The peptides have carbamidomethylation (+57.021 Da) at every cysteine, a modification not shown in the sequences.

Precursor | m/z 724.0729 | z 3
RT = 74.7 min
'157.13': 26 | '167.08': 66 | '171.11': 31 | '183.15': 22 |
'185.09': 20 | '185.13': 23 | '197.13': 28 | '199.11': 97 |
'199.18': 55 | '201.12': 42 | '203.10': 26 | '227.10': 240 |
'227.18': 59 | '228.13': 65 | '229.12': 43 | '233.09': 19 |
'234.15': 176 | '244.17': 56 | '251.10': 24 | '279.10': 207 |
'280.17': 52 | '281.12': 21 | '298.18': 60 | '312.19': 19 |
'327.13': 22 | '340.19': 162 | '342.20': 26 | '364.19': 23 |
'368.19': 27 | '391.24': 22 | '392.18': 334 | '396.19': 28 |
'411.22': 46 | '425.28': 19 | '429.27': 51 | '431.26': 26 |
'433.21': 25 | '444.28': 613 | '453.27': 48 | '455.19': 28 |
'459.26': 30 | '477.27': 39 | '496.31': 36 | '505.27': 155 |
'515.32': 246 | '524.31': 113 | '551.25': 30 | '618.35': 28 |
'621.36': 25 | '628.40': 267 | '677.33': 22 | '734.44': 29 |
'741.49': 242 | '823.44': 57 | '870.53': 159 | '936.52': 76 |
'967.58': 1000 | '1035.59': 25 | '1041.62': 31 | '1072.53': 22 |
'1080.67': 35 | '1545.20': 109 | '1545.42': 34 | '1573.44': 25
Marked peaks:
y2 +SK 234.15
y4 +PI 444.28
y5 +A 515.32
y6 +I 628.40
y7 +I 741.49
y8 +E 870.53
y9 +P 967.58
y10 +L 1080.67
b2 +YD 279.10
b3 +L 392.18
b4 +I 505.27
b5 +I 618.35
b10-H2O 1072.53
a2 251.10
a3 364.19
a4 477.27
int(IA-CO) 157.13
int(PS-H2O) 167.08
int(PS) 185.09
int(IA) 185.13
int(PE-CO) 199.11
int(LI-CO) 199.18
int(IS) 201.12
int(PE) 227.10
int(LI) 227.18
int(DL) 229.12
int(PSL-H2O) 280.17
int(PSL) 298.18
int(LPE) 340.19
int(DLI) 342.20
int(LPEI) 453.27
int(PEIIA) 524.31
int(PEIIAP) 621.36
Likeliest peptide: YDLIISSNPSLPEIIAPISK
P(correct): 99%
PTMs: none
Share of listed intensity explained: 81%
Bond coverage: 12 of 19
Protein: BMP family ABC transporter substrate-binding protein (tpn, A0A0B7GZX0)
Protein positions: 92-111
Residues the ladder does not order: Y1-D2, S6-S10, P17-I18, S19-K20
Further peaks fit a co-eluting peptide: GLGANVIGFDLFPK, charge 2, m/z 724.40; its peaks: b2 171.11, b3 228.13, y2 244.17, y3 391.24, y7 823.44, y8 936.52, y9 1035.59

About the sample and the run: Experimental condition: organism: Treponema phagedenis; material: cell pellet. The proteins underwent trypsin digestion. Note that the instrument was Q Exactive.